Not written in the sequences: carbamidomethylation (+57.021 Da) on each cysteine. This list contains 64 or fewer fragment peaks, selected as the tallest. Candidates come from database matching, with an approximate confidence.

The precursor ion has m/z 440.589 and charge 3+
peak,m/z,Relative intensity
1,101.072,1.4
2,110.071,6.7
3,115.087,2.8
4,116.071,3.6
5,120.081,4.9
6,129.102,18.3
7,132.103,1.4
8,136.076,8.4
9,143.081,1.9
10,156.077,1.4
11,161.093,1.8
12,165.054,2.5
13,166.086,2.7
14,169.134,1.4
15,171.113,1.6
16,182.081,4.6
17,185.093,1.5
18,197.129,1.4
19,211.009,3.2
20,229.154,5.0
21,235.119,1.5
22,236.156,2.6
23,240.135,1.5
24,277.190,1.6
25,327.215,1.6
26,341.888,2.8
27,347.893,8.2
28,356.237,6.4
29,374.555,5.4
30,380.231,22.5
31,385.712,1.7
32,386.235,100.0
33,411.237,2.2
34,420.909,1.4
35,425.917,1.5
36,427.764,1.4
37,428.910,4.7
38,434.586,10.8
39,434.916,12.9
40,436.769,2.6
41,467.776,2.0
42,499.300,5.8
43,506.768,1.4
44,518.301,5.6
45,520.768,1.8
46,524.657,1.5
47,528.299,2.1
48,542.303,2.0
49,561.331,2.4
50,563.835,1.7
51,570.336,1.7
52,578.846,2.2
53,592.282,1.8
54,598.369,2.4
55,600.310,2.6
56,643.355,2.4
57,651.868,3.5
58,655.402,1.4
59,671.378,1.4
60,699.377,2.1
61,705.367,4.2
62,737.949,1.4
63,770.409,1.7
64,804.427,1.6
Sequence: QRTIVIRRDY [very high, 98%]
Modifications: none
Molecular formula: C57H98N20O16
Calculated monoisotopic mass: 1318.7470 Da
Share of listed intensity explained: 20%
Cleavages seen: 5 of 9
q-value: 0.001
Protein match: Small ribosomal subunit protein uS17 (RPS11, P62280)
Protein positions: 83-92
Taxon: Homo sapiens
Measured neutral mass: 1318.745 Da
Termini: one end was not made by the enzyme
Residues the ladder does not order: Q1-R2, I6-D9
Labelled peaks: 101.072 a1 | 136.076 Y immonium | 182.081 y1 | 411.237 y6^2+ | 434.586 prec-H2O^3+ | 434.916 prec-NH3^3+ | 467.776 y7^2+ | 499.300 b4 | 518.301 y8^2+ | 561.331 b9-NH3^2+ | 592.282 y4-NH3 | 598.369 b5 | 705.367 y5-NH3

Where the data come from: Sample organism: Homo sapiens. Sample conditions: material: prefrontal cortex, sarkosyl-insoluble filament extract; clinical group: FTLD-TDP type C; extract: sarkosyl-insoluble, chymotrypsin digest; fraction: 4. The sample was digested using chymotrypsin. The fragmentation method was HCD, and the measurements were made on Q Exactive Plus.